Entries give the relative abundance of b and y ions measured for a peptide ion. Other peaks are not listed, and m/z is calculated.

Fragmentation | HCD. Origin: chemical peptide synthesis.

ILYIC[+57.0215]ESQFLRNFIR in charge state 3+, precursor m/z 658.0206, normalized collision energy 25
227.175 21 b2
390.239 9 b3
503.323 1 b4
590.833 3 y9^2
655.354 6 y10^2
735.370 41 y11^2
791.912 31 y12^2
873.443 100 y13^2
929.985 15 y14^2

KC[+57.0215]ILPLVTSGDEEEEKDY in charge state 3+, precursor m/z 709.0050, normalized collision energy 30
182.081 60 y1
289.133 3 b2
297.108 21 y2
306.681 26 b5^2
363.223 5 b6^2
402.217 11 b3
412.757 9 b7^2
425.203 29 y3
463.281 13 b8^2
515.301 54 b4
554.246 15 y4
600.731 3 y10^2
612.354 7 b5
651.254 6 y11^2
657.342 1 b12^2
683.288 11 y5
725.438 100 b6
786.385 1 b14^2
805.857 2 y14^2
812.331 11 y6
824.506 48 b7
925.554 7 b8
941.373 7 y7
972.467 15 b17^2
1012.586 3 b9
1056.400 6 y8
1113.422 19 y9
1184.634 1 b11
1200.454 15 y10
1301.502 9 y11

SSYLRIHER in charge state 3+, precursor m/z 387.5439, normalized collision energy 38
175.071 11 b2
175.119 100 y1
221.114 3 y3^2
277.656 3 y4^2
304.162 14 y2
355.706 10 y5^2
412.248 46 y6^2
441.220 27 y3
493.780 46 y7^2
537.296 39 y8^2
554.305 38 y4
607.320 2 b5

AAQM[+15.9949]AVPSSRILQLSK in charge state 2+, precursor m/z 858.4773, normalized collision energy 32
143.081 3 b2
147.113 6 y1
234.145 9 y2
271.140 10 b3
347.229 8 y3
418.175 11 b4
475.287 3 y4
489.213 16 b5
564.840 4 y10^2
588.281 7 b6
588.372 2 y5
649.893 2 y12^2
723.411 2 y13^2
787.440 3 y14^2
822.959 2 y15^2
944.589 3 y8
1128.674 100 y10
1227.742 13 y11
1241.667 4 b12
1298.779 12 y12
1369.726 3 b13
1482.810 2 b14
1569.842 2 b15

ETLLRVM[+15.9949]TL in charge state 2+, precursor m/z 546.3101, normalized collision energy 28
132.102 31 y1
231.098 33 b2
233.150 82 y2
344.182 11 b3
380.185 15 y3
430.239 4 b7^2
431.265 9 y7^2
479.253 7 y4
480.763 4 b8^2
613.367 18 b5
635.354 80 y5
712.435 16 b6
748.439 95 y6
859.471 44 b7
861.523 100 y7
960.518 16 b8
962.570 11 y8

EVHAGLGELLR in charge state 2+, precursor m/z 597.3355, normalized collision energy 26
175.119 6 y1
229.118 1 b2
288.203 7 y2
366.177 27 b3
401.287 2 y3
437.214 15 b4
483.280 100 y9^2
494.236 4 b5
530.330 2 y4
532.814 12 y10^2
587.351 16 y5
607.320 7 b6
664.341 2 b7
700.435 6 y6
757.457 41 y7
793.384 2 b8
828.494 45 y8
906.468 2 b9
965.553 9 y9
1019.552 3 b10

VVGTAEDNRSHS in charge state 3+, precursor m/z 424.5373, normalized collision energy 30
106.050 2 y1
199.144 27 b2
243.109 7 y2
300.646 10 y5^2
330.141 4 y3
358.160 4 y6^2
422.681 10 y7^2
458.199 38 y8^2
508.723 22 y9^2
537.234 100 y10^2
586.768 18 y11^2
600.285 21 y5
715.312 28 y6
844.354 36 y7
915.391 30 y8